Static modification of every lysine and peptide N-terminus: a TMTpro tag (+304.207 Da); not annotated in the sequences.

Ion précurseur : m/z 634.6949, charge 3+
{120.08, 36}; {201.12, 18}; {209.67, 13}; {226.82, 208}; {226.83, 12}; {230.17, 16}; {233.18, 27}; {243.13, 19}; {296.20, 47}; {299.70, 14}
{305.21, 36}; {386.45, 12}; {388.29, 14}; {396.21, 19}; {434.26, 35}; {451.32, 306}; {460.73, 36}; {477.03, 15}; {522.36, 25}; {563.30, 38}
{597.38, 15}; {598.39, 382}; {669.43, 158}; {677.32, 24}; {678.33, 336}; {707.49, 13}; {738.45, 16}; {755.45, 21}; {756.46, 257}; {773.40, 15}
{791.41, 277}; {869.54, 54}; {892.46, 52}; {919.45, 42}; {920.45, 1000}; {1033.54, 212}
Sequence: EEDLEIISAFK [secure]
Molecular formula: C74[13C]14H142N14[15N]4O27
Calculated monoisotopic mass: 1901.0643 Da
Cleavages seen: 10 of 10
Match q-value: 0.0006
Observed mass: 1901.063 Da
Order not fixed by the main ion series: none
Fragment matches:
{120.08, 36} <immonium F>; {201.12, 18} <internal IS>; {209.67, 13} <?>; {226.82, 208} <?>; {226.83, 12} <?>; {230.17, 16} <?>; {233.18, 27} <?>; {243.13, 19} <internal LE>; {296.20, 47} <?>; {299.70, 14} <y2++>
{305.21, 36} <tag ion>; {386.45, 12} <?>; {388.29, 14} <?>; {396.21, 19} <?>; {434.26, 35} <b1>; {451.32, 306} <y1>; {460.73, 36} <?>; {477.03, 15} <?>; {522.36, 25} <?>; {563.30, 38} <b2>
{597.38, 15} <?>; {598.39, 382} <y2>; {669.43, 158} <y3>; {677.32, 24} <?>; {678.33, 336} <b3>; {707.49, 13} <?>; {738.45, 16} <y4-H2O>; {755.45, 21} <?>; {756.46, 257} <y4>; {773.40, 15} <b4-H2O>
{791.41, 277} <b4>; {869.54, 54} <y5>; {892.46, 52} <a5>; {919.45, 42} <?>; {920.45, 1000} <b5>; {1033.54, 212} <b6>

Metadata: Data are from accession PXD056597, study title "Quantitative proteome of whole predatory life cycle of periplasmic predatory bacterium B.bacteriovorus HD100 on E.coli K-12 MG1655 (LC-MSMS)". Organism: Bdellovibrio bacteriovorus HD100. Experimental condition: strain: HD100 and K-12 MG1655; material: cell pellet; genotype: wild type; medium: Ca/HEPES buffer. The proteins had been digested by trypsin. Instrument used: Orbitrap Fusion Lumos.